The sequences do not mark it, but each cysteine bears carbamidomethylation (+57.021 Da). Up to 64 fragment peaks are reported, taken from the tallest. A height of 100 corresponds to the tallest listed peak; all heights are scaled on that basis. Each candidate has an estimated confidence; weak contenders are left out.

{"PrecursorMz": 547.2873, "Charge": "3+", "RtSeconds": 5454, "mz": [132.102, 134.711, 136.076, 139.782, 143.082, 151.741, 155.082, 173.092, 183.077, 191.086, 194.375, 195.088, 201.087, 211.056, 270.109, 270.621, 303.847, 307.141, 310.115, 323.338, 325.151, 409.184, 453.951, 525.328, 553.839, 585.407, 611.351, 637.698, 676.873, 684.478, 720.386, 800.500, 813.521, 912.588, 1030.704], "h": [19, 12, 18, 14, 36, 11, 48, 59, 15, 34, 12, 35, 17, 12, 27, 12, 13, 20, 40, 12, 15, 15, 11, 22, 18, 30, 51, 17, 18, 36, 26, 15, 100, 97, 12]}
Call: EASMDGHVEVARLLL [very strong, 99%]
Modified residues: none | Molecular formula: C70H118N20O23S | Theoretical neutral mass: 1638.8399 Da | Intensity explained: 66% | Bond coverage: 10 of 14 | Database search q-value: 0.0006 | Protein: Ankyrin repeat domain-containing protein 17 isoform X1 (LOC113496677, A0A7E5VUF2) | Peptide ends: one end was not made by the enzyme | Order not shown by the fragments: E1-A2, A11-L14
Marked peaks: 132.102: y1, 173.092: a2, 183.077: b2-18, 195.088: int(GH), 201.087: b2, 270.109: b3-18, 310.115: int(DGH), 409.184: int(DGHV), 525.328: y9^2, 553.839: y10^2, 585.407: y5, 611.351: y11^2, 676.873: y12^2, 684.478: y6, 720.386: y13^2, 813.521: y7, 912.588: y8

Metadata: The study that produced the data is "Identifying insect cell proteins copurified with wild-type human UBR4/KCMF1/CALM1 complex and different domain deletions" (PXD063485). The specimen is from Trichoplusia ni. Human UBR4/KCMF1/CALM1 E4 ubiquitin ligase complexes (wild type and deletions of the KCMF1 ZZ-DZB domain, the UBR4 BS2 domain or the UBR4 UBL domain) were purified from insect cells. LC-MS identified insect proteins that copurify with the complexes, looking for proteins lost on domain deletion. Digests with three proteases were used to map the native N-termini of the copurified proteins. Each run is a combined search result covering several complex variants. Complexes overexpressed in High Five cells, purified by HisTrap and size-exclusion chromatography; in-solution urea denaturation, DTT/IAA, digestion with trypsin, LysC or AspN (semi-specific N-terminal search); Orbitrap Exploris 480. The sample: strain: High Five cells; material: purified recombinant human UBR4/KCMF1/CALM1 complex with copurified insect proteins; extract: HisTrap affinity and size-exclusion purification. The sample was digested using Asp-N. The peptide ions were fragmented by HCD; the mass spectrometer was Orbitrap Exploris 480.